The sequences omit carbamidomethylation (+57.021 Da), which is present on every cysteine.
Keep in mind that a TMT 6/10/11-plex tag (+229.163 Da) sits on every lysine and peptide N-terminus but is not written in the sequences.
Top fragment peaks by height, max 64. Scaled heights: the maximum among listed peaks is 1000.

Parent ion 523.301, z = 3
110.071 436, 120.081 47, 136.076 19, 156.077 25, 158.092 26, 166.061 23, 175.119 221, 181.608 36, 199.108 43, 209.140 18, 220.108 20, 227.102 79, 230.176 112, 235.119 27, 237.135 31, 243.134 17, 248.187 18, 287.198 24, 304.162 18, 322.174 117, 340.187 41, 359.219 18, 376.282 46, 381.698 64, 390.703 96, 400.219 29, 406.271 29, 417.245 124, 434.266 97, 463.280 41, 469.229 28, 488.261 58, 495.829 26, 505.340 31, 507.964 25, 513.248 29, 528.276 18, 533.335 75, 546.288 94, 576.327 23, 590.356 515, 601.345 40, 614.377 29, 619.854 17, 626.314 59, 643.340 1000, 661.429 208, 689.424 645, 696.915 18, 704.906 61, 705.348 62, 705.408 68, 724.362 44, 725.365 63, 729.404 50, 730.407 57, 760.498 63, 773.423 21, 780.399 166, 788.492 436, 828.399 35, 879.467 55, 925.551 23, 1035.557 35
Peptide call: GFVGVVHPELER [almost certain, 99%]
Calculated mass: 1566.8721 Da
Bond coverage: 9 of 11
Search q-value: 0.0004
From protein: Phenylalanine--tRNA ligase beta subunit (pheT, Q8XE32)
Residues: 660-671
Species: Escherichia coli
Precursor neutral mass: 1566.881 Da
Termini: one end was not made by the enzyme
Residues the ladder does not order: G1-V3
Fragment assignments:
175.119,y1
304.162,y2
417.245,y3
546.288,y4
643.340,y5
322.174,y5^2
780.399,y6
390.703,y6^2
879.467,y7
1035.557,y9
590.356,b4
689.424,b5
788.492,b6
925.551,b7
463.280,b7^2
576.327,b9^2
158.092,y1-NH3
400.219,y3-NH3
528.276,y4-H2O
626.314,y5-NH3
381.698,y6-H2O^2
199.108,internal PE-CO
209.140,internal VH-CO
227.102,internal PE
235.119,internal HP
237.135,internal VH
243.134,internal EL
340.187,internal PEL
469.229,internal PELE
110.071,Imm-H
120.081,Imm-F

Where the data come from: Source organism: Escherichia coli. Sample details: strain: DH5-alpha; material: cell lysate digest; medium: LB broth. The enzyme used for digestion was trypsin. Fragmentation was carried out by HCD, with Orbitrap Fusion as the instrument.